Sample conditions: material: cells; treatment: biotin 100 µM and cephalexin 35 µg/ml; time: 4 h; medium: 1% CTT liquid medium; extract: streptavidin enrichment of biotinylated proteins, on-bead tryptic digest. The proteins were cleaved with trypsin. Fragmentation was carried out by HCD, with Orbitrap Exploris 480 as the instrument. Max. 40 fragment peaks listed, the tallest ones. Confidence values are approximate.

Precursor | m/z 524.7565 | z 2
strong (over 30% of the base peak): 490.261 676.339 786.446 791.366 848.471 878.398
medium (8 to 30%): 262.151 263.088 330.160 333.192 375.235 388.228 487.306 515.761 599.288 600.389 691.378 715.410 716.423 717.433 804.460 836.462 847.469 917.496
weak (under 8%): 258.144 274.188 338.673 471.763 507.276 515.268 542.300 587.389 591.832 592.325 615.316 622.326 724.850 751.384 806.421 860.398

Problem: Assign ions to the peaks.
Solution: 262.151 -> y2 +SR | 375.235 -> y3 +I | 490.261 -> y4 +D | 676.339 -> y5 +W | 338.673 -> y5^2 | 791.366 -> y6 +D | 878.398 -> y7 +S | 258.144 -> b3 +GLS | 330.160 -> y5-NH3^2

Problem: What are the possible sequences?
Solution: GLSDWDISR (confidence 99%)